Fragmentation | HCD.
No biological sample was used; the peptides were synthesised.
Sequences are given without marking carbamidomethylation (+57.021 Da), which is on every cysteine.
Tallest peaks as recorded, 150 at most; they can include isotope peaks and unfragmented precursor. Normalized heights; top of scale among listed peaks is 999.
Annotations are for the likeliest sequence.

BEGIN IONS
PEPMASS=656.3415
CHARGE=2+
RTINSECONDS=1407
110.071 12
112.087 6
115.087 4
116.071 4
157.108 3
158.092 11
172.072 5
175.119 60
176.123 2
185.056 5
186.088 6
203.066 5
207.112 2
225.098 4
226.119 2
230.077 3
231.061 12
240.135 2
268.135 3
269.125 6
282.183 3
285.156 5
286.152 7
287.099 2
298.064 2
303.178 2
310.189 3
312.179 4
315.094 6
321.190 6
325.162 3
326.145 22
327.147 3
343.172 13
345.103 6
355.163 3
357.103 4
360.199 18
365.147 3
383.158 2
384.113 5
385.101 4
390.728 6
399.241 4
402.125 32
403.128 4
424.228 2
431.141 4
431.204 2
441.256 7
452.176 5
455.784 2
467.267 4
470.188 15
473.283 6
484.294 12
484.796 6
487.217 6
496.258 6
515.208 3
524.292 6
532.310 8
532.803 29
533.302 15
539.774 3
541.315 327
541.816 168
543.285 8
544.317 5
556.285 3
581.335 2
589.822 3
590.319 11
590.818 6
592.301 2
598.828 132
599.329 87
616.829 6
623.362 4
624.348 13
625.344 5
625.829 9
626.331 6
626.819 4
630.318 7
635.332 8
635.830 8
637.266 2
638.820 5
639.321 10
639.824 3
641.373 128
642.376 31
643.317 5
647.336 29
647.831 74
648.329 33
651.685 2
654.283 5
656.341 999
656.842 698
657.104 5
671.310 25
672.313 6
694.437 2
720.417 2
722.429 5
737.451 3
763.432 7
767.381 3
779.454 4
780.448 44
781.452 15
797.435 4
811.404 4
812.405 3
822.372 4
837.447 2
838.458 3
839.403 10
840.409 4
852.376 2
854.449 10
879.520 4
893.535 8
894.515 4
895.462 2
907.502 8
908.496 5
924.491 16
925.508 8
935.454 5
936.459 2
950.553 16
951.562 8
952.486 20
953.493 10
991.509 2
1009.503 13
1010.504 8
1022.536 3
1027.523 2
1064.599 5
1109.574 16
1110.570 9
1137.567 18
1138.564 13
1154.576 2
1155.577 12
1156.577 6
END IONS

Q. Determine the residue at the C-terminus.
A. R = arginine.

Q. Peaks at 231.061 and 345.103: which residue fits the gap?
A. With a residue mass of 114.043, asparagine (N) matches the gap of 114.042.

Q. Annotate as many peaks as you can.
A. parent(2+) = 656.341, parent(2+) 13C = 656.842, y10(2+) = 541.315, y10(2+) 13C = 541.816, y11(2+) = 598.828, y6 = 641.373, y11(2+) 13C = 599.329, parent-NH3(2+) = 647.831, y1 = 175.119, y7-NH3 = 780.448, parent-NH3(2+) 13C = 648.329, b4 = 402.125, y6 13C = 642.376, parent-H2O(2+) = 647.336, y10-NH3(2+) = 532.803, b6 = 671.310, b9 = 952.486, y3 = 360.199, b11 = 1137.567, a9 = 924.491, y9-NH3 = 950.553, a11 = 1109.574, y10-NH3(2+) 13C = 533.302, y7-NH3 13C = 781.452, b10 = 1009.503, y6-NH3 = 624.348, b11 13C = 1138.564, y3-NH3 = 343.172, b2 = 231.061, y9(2+) = 484.294, y11-NH3(2+) = 590.319, y1-NH3 = 158.092, b9 13C = 953.493, b8 = 839.403, a11 13C = 1110.570, y9-NH3 13C = 951.562, b10 13C = 1010.504, y8-NH3 = 893.535, internal NGIR = 441.256, y2-NH3 = 286.152, immonium R-NH3 = 112.087, internal GQ = 186.088, y7-NH3(2+) = 390.728, y4 = 473.283, y11-NH3(2+) 13C = 590.818, b6 13C = 672.313, b3 = 345.103, y9(2+) 13C = 484.796, y6(2+) = 321.190, a5 = 487.217, a2 = 203.066, internal NGI = 285.156, internal NG = 172.072, b9-NH3 = 935.454, b4-H2O = 384.113, y5 = 544.317, b6-NH3 = 654.283, y10-NH3 = 1064.599, a6 = 643.317, b8 13C = 840.409, y7(2+) = 399.241, b8-NH3 = 822.372, a8 = 811.404, b4-NH3 = 385.101, b4 13C = 403.128, y11-H2O(2+) = 589.822, internal DN = 230.077, a8 13C = 812.405, y1-H2O = 157.108, internal PAI = 282.183, b5 = 515.208, y1 13C = 176.123, b9-NH3 13C = 936.459, internal DNG = 287.099, y2 = 303.178, y8(2+) = 455.784

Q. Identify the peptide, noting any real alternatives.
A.
- DDNGIRPAIGQR, near certain